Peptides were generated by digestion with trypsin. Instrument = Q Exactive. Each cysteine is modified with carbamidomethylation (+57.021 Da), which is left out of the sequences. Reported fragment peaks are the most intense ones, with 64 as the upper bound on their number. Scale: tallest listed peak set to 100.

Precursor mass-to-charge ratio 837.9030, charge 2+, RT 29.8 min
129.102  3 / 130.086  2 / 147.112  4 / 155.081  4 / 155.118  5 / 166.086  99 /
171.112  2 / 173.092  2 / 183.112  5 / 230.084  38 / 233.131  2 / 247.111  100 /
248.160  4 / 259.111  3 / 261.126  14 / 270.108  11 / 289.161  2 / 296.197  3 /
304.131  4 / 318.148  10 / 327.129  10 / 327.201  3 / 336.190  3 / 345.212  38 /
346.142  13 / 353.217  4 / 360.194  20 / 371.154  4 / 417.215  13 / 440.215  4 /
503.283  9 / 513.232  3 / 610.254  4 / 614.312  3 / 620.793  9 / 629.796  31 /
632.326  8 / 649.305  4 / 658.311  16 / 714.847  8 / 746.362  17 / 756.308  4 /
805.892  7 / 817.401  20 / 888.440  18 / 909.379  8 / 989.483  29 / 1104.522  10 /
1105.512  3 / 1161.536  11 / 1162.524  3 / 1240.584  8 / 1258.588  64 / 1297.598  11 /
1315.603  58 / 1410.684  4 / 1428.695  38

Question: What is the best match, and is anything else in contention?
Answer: {"VM[+15.9949]LGPGDTAANEGTPTK": 0.99}

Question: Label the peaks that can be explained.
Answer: 247.111: b2, 1258.588: y13, 1315.603: y14, 345.212: y3, 1428.695: y15, 629.796: y13^2, 989.483: y10, 360.194: b3, 817.401: y8, 888.440: y9, 746.362: y7, 658.311: y14^2, 261.126: int M[+15.9949]L, 417.215: b4, 1161.536: y12, 270.108: int PGD, 1297.598: y14-H2O, 327.129: int GPGD, 1104.522: y11, 318.148: int M[+15.9949]LG, 620.793: y13-H2O^2, 503.283: y5, 632.326: y6, 1240.584: y13-H2O, 714.847: y15^2, 183.112: b2-CH4SO, 353.217: b4-CH4SO, 1410.684: y15-H2O, 155.081: int GP, 649.305: y14-H2O^2, 147.112: y1, 248.160: y2, 371.154: int PGDT, 513.232: int PGDTAA, 614.312: y6-H2O, 129.102: y1-H2O, 327.201: y3-H2O, 296.197: b3-CH4SO, 171.112: int LG, 233.131: int M[+15.9949]L-CO, 173.092: int TA, 130.086: y1-NH3

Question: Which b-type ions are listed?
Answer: b2, b3 and b4.